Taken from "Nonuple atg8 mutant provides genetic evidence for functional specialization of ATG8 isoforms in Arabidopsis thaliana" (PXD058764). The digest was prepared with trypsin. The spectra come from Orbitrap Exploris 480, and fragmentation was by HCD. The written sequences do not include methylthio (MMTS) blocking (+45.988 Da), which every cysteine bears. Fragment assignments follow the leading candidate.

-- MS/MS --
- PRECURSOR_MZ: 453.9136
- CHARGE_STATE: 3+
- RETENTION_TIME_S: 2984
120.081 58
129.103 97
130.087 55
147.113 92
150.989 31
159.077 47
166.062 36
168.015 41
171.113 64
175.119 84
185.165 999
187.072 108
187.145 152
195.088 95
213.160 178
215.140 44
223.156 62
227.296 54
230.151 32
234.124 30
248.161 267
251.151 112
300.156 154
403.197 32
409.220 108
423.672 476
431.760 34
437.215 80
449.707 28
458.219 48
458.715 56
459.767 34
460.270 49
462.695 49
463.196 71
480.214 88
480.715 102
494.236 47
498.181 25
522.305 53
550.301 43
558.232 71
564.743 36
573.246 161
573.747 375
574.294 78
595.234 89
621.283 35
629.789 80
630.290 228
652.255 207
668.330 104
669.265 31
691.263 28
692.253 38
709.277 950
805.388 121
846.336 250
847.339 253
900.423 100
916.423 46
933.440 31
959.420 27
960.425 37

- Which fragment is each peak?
  147.113: y1; 248.161: y2; 668.330: y6; 805.388: y7; 403.197: y7++; 933.440: y8; 574.294: y10++; 213.160: b2; 129.103: y1-H2O; 130.087: y1-NH3; 230.151: y2-H2O; 916.423: y8-NH3; 458.219: y8-H2O++; 458.715: y8-NH3++; 185.165: a2; 120.081: immonium F

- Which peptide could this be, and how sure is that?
  LVTLQHGTFDTK
P(correct): 99%

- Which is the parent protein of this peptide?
  (thale cress) hypothetical protein (AT9943_LOCUS14558, A0A7G2EWL1), residues 311 to 322 (other genes whose proteins hold it: 2).